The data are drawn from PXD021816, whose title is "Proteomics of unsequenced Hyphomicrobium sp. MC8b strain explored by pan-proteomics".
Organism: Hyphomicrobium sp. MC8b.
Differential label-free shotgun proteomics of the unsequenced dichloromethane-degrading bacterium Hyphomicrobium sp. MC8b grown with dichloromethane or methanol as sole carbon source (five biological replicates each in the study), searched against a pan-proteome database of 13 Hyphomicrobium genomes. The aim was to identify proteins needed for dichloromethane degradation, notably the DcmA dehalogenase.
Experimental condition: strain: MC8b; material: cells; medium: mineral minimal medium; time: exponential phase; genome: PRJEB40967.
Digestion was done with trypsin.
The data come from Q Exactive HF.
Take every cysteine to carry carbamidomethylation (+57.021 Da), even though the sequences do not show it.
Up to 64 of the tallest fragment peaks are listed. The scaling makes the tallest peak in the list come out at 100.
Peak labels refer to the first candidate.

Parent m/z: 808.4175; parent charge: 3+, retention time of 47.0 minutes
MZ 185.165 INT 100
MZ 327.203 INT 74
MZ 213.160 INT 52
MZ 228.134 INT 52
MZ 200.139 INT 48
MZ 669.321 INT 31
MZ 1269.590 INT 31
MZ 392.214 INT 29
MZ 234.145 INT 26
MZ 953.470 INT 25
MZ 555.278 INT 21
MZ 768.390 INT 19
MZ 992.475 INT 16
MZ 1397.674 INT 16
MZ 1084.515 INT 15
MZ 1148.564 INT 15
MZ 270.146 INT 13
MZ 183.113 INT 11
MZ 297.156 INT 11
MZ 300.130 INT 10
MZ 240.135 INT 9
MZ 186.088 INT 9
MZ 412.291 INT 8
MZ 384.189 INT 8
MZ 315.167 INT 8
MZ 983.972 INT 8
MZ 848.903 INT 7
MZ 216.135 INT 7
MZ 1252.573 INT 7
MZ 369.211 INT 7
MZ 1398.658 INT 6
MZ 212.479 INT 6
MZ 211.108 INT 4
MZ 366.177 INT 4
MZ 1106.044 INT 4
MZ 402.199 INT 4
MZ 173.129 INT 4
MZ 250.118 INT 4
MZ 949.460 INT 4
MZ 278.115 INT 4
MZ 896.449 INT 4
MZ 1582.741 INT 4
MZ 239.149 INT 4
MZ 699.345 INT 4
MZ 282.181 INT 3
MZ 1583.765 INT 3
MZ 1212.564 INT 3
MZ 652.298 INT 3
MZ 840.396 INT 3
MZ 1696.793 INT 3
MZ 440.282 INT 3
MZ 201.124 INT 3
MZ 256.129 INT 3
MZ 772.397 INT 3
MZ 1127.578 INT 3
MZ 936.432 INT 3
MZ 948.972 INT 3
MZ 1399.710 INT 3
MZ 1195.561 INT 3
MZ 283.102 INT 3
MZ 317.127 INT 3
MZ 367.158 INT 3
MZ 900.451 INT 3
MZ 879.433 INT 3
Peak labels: y2 +SK (234.145), y4 +SA (392.214), y5 +Y (555.278), y6 +N (669.321), y7 +V (768.390), y8 +Q (896.449), y9 +G (953.470), y10 +M (1084.515), y11 +Q (1212.564), y12 +G (1269.590), y13 +K (1397.674), y13^2 (699.345), y16 +NGQ (1696.793), y16^2 (848.903), y18^2 +SI (948.972), y19^2 +S (992.475), y21^2 +NI (1106.044), b2 +VI (213.160), b3 +N (327.203), b4 +I (440.282), y2-H2O (216.135), y6-NH3 (652.298), y9-NH3 (936.432), y12-NH3 (1252.573), y16-NH3^2 (840.396), y19-NH3^2 (983.972), a2 (185.165), a4 (412.291), IS-CO internal (173.129), IS-H2O internal (183.113), GQ internal (186.088), IN-CO internal (200.139), IS internal (201.124), IN internal (228.134), NY-CO internal (250.118), NY internal (278.115), NIS-H2O internal (297.156), NGQ internal (300.130), NIS internal (315.167), GQM internal (317.127), NISS internal (402.199)
Candidate sequences:
* VINISSINGQKGQMGQVNYSASK, almost certain, 99%
Modified residues: none | Calculated mass: 2422.2275 Da | Mass error: +1.3 ppm | Explained intensity: 86% | Bond coverage: 16 of 22 | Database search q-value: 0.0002